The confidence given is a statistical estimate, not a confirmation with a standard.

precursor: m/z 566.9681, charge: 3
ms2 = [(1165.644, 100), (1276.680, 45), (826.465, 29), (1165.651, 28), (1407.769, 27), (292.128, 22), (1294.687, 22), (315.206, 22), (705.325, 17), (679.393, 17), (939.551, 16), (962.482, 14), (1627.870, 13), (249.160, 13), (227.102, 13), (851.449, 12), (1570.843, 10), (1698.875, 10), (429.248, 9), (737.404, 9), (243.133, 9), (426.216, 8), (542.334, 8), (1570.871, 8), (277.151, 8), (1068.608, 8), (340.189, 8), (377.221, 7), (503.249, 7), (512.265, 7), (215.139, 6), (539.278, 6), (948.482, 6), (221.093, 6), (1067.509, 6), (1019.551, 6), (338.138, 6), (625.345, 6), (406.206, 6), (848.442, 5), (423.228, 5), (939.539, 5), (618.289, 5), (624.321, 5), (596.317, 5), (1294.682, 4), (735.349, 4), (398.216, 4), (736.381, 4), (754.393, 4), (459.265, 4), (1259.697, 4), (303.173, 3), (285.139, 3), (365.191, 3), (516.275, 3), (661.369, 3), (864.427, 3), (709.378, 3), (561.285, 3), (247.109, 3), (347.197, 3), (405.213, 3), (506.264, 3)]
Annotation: 315.206 -> y3 +PAK, 429.248 -> y4 +N, 542.334 -> y5 +L, 679.393 -> y6 +H, 826.465 -> y7 +F, 939.539 -> y8 +I, 1068.608 -> y9 +E, 1165.644 -> y10 +P, 1294.682 -> y11 +E, 1407.769 -> y12 +L, 1570.843 -> y13 +Y, 1627.870 -> y14 +G, 292.128 -> b3 +AGY, 405.213 -> b4 +L, 1276.680 -> y11-H2O, 377.221 -> a4, 561.285 -> parent-NH3 3+, 215.139 -> internal-LE-CO, 221.093 -> internal-GY, 227.102 -> internal-EP, 243.133 -> internal-LE, 285.139 -> internal-FH, 340.189 -> internal-LEP, 512.265 -> internal-FHLN, 624.321 -> internal-PEIFH, 737.404 -> internal-PEIFHL
Proposed sequence: AGYLEPEIFHLNPAK
Conf.: very strong, 99%
Theoretical neutral mass: 1697.8777 Da
Explained intensity: 59%
Bond coverage: 12 of 14
Protein's organism: Xenopus laevis
Order not shown by the fragments: P13-K15

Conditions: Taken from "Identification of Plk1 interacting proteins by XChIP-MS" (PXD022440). The material is from Xenopus laevis. The study asks which chromatin-bound and nuclear proteins interact with Polo-like kinase 1 during unperturbed DNA replication in Xenopus egg extracts. Sperm nuclei replicated in extract for 15 or 60 minutes were cross-linked, their chromatin was sheared, and it was immunoprecipitated with anti-Plk1 or pre-immune control serum before shotgun proteomics. Formaldehyde cross-linked nuclei, sonication, immunoprecipitation with anti-Plk1 or pre-immune serum on protein A Sepharose, short SDS-PAGE, in-gel trypsin digestion; nanoRSLC C18 75 cm, 180 min gradient, TripleTOF 4600, DDA top 20 CID. The sample: material: chromatin immunoprecipitate from sperm nuclei replicated in egg extract; extract: formaldehyde cross-linked chromatin immunoprecipitation, in-gel tryptic digest. Enzymatic digestion was performed using trypsin. Measurements were performed with TripleTOF 4600 as the instrument.